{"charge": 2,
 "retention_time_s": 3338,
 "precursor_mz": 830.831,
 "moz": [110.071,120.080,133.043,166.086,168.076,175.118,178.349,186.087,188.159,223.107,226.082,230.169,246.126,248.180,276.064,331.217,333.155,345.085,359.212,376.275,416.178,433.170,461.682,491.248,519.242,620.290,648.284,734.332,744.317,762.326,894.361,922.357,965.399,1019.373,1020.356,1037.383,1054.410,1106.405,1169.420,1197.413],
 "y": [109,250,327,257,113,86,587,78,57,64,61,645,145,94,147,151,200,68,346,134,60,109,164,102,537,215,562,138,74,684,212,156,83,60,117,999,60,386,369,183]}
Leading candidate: (+229.16)-EC(+57.02)ENC(+57.02)DC(+57.02)LQGF [confident, 99%]
Theoretical neutral mass: 1659.6530 Da
Matched intensity: 75%
Backbone bonds with an ion: 9 of 10
Cleavage: one end was not made by the enzyme
Residues whose order the peaks leave open: L8-Q9
Peak annotations: 120.080: imm F, 133.043: imm C(cam), 166.086: y(1), 186.087: QG internal, 223.107: y(2), 230.169: tag ion, 276.064: C(+57.02)D internal, 331.217: a(1), 333.155: y(3)-H2O, 359.212: b(1), 491.248: a(2), 519.242: b(2), 620.290: a(3), 648.284: b(3), 734.332: a(4), 744.317: b(4)-H2O, 762.326: b(4), 894.361: a(5), 922.357: b(5), 1019.373: b(6)-H2O, 1020.356: b(6)-NH3, 1037.383: b(6), 1169.420: a(7), 1197.413: b(7)

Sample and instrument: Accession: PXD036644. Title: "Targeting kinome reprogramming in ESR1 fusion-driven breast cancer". The study's record names Homo sapiens and Mus musculus. Conditions of this sample: material: patient-derived xenograft tumor; clinical group: ER-positive breast cancer; fraction: 04. Protein digestion was performed with trypsin. The measurements used LTQ Orbitrap as the mass spectrometer and HCD for fragmentation.